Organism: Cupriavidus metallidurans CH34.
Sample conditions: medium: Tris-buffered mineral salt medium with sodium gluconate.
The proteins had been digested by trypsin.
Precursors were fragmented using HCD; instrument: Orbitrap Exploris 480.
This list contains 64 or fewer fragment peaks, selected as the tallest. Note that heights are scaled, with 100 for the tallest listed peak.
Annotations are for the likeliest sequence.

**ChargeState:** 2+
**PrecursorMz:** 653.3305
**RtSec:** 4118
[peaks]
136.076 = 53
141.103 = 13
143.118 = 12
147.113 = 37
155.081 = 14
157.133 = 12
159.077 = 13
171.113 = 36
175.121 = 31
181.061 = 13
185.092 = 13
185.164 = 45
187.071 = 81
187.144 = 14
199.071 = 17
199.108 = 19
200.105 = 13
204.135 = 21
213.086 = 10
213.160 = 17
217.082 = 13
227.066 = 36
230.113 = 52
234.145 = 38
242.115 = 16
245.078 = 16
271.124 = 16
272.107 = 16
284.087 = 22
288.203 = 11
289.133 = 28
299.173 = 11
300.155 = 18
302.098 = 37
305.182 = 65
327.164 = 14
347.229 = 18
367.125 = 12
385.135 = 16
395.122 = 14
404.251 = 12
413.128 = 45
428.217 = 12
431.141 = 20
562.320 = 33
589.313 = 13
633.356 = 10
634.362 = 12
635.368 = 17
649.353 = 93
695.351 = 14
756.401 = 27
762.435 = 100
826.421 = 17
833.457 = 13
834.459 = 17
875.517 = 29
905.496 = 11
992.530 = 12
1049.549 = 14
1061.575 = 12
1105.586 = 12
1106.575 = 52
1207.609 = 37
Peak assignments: y1 +K (147.11), y2 +G (204.14), y3 +T (305.18), y4 +V (404.25), y6 +GT (562.32), y7 +S (649.35), y8 +I (762.44), y9 +I (875.52), y11 +GE (1061.58), b2 +ED (245.08), b3 +G (302.10), b4 +E (431.14), b2-H2O (227.07), b3-H2O (284.09), b4-H2O (413.13), a2 (217.08), int(GEI) (300.16)
Rank 1: EDGEIISGTVTGK
Reliability: near certain
Modified residues: none
Elemental formula: C54H92N14O23
Calculated mass: 1304.6460 Da
Precursor mass error: +0.4 ppm
Matched intensity: 38%
From protein: 30S ribosomal protein S1 (rpsA, Q1LQG8)
Protein positions: 108-120
Taxon: Cupriavidus metallidurans
Neutral mass: 1304.646 Da
Order not shown by the fragments: E1-D2, G8-T9